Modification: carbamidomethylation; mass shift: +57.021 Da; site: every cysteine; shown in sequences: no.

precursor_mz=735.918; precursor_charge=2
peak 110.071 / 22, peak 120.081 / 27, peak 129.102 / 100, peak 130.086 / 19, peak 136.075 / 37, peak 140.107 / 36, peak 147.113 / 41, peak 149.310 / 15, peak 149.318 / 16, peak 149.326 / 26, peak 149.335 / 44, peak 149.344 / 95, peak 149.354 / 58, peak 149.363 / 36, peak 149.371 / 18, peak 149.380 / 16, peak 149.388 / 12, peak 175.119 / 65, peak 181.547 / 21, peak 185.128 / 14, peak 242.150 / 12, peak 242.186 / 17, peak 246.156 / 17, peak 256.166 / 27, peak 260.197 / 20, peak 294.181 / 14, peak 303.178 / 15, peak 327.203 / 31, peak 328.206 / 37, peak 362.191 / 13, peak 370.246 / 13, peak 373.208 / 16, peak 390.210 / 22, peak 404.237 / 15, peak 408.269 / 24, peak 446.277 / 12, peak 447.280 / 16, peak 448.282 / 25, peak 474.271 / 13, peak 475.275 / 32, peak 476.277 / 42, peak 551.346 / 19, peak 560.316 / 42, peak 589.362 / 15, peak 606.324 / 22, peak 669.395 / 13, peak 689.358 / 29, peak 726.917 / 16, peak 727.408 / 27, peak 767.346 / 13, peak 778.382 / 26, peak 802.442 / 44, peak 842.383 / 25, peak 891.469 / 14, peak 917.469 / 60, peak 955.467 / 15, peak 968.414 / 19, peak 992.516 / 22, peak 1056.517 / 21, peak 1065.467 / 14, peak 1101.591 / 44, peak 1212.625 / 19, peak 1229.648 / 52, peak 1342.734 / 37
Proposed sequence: KLQK(prop)DLEGLSQR (fairly high)
Cleavages seen: 10 of 11 | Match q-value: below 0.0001 | Protein match: Myosin-9 (MYH9, P35579) | Residues whose order the peaks leave open: G8-L9
Peak identities:
peak 110.071 / 22 = ?, peak 120.081 / 27 = ?, peak 129.102 / 100 = ?, peak 130.086 / 19 = ?, peak 136.075 / 37 = ?, peak 140.107 / 36 = ?, peak 147.113 / 41 = ?, peak 149.310 / 15 = ?, peak 149.318 / 16 = ?, peak 149.326 / 26 = ?, peak 149.335 / 44 = ?, peak 149.344 / 95 = ?, peak 149.354 / 58 = ?, peak 149.363 / 36 = ?, peak 149.371 / 18 = ?, peak 149.380 / 16 = ?, peak 149.388 / 12 = ?, peak 175.119 / 65 = y1, peak 181.547 / 21 = ?, peak 185.128 / 14 = ?, peak 242.150 / 12 = ?, peak 242.186 / 17 = b2, peak 246.156 / 17 = ?, peak 256.166 / 27 = ?, peak 260.197 / 20 = ?, peak 294.181 / 14 = ?, peak 303.178 / 15 = y2, peak 327.203 / 31 = ?, peak 328.206 / 37 = ?, peak 362.191 / 13 = ?, peak 370.246 / 13 = b3, peak 373.208 / 16 = ?, peak 390.210 / 22 = y3, peak 404.237 / 15 = ?, peak 408.269 / 24 = ?, peak 446.277 / 12 = ?, peak 447.280 / 16 = ?, peak 448.282 / 25 = ?, peak 474.271 / 13 = ?, peak 475.275 / 32 = ?, peak 476.277 / 42 = ?, peak 551.346 / 19 = ?, peak 560.316 / 42 = y5, peak 589.362 / 15 = ?, peak 606.324 / 22 = y10-H2O++, peak 669.395 / 13 = b5, peak 689.358 / 29 = y6, peak 726.917 / 16 = precursor-H2O++, peak 727.408 / 27 = precursor-NH3++, peak 767.346 / 13 = ?, peak 778.382 / 26 = ?, peak 802.442 / 44 = y7, peak 842.383 / 25 = ?, peak 891.469 / 14 = ?, peak 917.469 / 60 = y8, peak 955.467 / 15 = ?, peak 968.414 / 19 = ?, peak 992.516 / 22 = ?, peak 1056.517 / 21 = ?, peak 1065.467 / 14 = ?, peak 1101.591 / 44 = y9, peak 1212.625 / 19 = y10-NH3, peak 1229.648 / 52 = y10, peak 1342.734 / 37 = y11

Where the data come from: Species in the dataset: Escherichia coli and Homo sapiens. The proteins underwent trypsin digestion. The spectra come from Orbitrap Eclipse, and fragmentation was by HCD.